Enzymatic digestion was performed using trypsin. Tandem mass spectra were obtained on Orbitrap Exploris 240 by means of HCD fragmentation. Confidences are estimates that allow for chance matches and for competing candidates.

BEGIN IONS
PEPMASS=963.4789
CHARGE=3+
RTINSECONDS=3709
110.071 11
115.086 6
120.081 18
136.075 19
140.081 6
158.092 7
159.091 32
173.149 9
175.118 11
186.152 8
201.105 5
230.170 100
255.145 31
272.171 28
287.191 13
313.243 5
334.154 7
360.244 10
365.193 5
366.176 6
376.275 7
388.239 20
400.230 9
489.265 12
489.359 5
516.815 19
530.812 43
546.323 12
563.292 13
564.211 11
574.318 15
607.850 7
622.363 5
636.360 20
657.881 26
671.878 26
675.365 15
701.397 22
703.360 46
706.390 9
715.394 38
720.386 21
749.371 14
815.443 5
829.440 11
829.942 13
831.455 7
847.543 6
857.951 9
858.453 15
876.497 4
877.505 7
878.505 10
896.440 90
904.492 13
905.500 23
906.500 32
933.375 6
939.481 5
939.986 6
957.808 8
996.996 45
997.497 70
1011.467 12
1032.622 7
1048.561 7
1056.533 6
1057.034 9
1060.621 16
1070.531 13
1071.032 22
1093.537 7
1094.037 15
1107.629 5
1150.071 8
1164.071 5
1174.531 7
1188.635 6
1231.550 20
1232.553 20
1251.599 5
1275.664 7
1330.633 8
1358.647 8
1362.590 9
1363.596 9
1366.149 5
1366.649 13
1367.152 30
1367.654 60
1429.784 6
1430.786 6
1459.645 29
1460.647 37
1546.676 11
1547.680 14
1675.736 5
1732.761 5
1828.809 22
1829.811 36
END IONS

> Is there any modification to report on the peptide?
Yes. The peptide carries the following: a TMT 6/10/11-plex tag on the N-terminus and a TMT 6/10/11-plex tag on K5.

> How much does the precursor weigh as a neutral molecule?
2887.415 Da, where the mass equals 3 times (m/z − 1.00728).

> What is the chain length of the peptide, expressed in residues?
Its length is 21 residues.

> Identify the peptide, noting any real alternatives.
(tmt)-GTWEK(tmt)PGGASPMGYDFWYQPR
How sure: 99%

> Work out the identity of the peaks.
120.081 -> imm F; 136.075 -> imm Y; 158.092 -> y(1)-17; 159.091 -> imm W; 175.118 -> y(1); 230.170 -> whole tag; 255.145 -> y(2)-17; 272.171 -> y(2); 287.191 -> b(1); 334.154 -> internal-FW; 360.244 -> a(2); 388.239 -> b(2); 400.230 -> y(3); 530.812 -> b(5)(2+); 546.323 -> a(3); 563.292 -> y(4); 564.211 -> internal-PMGYD; 574.318 -> b(3); 607.850 -> b(7)(2+); 636.360 -> b(8)(2+); 671.878 -> b(9)(2+); 675.365 -> a(4); 703.360 -> b(4); 706.390 -> b(10)-18(2+); 715.394 -> b(10)(2+); 749.371 -> y(5); 829.440 -> b(12)(2+); 829.942 -> b(12)(2+) 13C; 857.951 -> b(13)(2+); 858.453 -> b(13)(2+) 13C; 896.440 -> y(6); 939.481 -> b(14)(2+); 939.986 -> b(14)(2+) 13C; 957.808 -> prec-17(3+); 996.996 -> b(15)(2+); 997.497 -> b(15)(2+) 13C; 1011.467 -> y(7); 1032.622 -> a(5); 1060.621 -> b(5); 1070.531 -> b(16)(2+); 1071.032 -> b(16)(2+) 13C; 1093.537 -> y(17)(2+); 1094.037 -> y(17)(2+) 13C; 1174.531 -> y(8); 1231.550 -> y(9); 1232.553 -> y(9) 13C; 1362.590 -> y(10); 1363.596 -> y(10) 13C; 1429.784 -> b(10); 1430.786 -> b(10) 13C; 1459.645 -> y(11); 1460.647 -> y(11) 13C; 1546.676 -> y(12); 1547.680 -> y(12) 13C; 1828.809 -> y(16); 1829.811 -> y(16) 13C